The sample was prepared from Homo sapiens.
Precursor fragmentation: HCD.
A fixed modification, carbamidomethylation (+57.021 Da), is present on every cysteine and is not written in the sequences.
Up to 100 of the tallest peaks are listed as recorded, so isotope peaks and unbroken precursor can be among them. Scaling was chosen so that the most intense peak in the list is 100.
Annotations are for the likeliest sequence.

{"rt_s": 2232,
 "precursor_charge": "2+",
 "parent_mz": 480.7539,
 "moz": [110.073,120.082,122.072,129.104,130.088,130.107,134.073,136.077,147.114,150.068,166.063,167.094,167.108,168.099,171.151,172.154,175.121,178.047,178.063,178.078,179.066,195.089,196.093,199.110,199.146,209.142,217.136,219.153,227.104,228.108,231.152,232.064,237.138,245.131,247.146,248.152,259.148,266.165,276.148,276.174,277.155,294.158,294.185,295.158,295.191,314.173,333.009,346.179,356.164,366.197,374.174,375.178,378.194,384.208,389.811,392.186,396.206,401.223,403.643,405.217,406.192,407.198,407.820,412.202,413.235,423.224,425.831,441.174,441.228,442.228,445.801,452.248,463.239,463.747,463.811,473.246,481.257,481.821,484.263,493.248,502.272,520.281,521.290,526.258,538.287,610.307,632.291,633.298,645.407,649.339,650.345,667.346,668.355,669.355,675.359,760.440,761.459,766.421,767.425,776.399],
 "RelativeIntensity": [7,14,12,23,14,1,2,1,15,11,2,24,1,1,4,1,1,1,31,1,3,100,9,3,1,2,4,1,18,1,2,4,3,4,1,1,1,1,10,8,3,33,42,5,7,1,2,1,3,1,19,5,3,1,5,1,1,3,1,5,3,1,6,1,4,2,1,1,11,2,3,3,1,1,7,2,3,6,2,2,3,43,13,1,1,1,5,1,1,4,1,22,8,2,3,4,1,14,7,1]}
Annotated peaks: 110.073 [imm(H)], 120.082 [imm(F)], 129.104 [y1-H2O], 130.088 [y1-NH3], 130.107 [y1-H2O isotope], 147.114 [y1], 167.094 [a2], 168.099 [a2 isotope], 195.089 [b2], 196.093 [b2 isotope], 199.110 [int. PE-CO], 209.142 [int. HV-CO], 217.136 [int. FP-CO], 219.153 [int. VF-CO], 227.104 [int. PE], 228.108 [int. PE isotope], 237.138 [int. HV], 245.131 [int. FP], 247.146 [int. VF], 266.165 [a3], 276.148 [b3-H2O], 276.174 [y2-H2O], 277.155 [y2-NH3], 294.158 [b3], 294.185 [y2], 295.191 [y2 isotope], 356.164 [int. FPE-H2O], 374.174 [int. FPE], 375.178 [int. FPE isotope], 384.208 [int. HVF], 405.217 [y3-H2O], 413.235 [a4], 423.224 [y3], 441.228 [b4], 442.228 [b4 isotope], 452.248 [y7++], 473.246 [int. VFPE], 481.257 [int. HVFP], 502.272 [y4-H2O], 520.281 [y4], 538.287 [b5], 649.339 [y5-H2O], 650.345 [y5-H2O isotope], 667.346 [y5], 668.355 [y5 isotope], 669.355 [y5 2nd isotope], 766.421 [y6], 767.425 [y6 isotope]
Top hit: GHVFPEFK, probability 99%
Formula: C47H65N11O11
Theoretical neutral mass: 959.4865 Da
Share of listed intensity explained: 75%
Bond coverage: 7 of 7
Protein's organism: Homo sapiens
Precursor neutral mass: 959.493 Da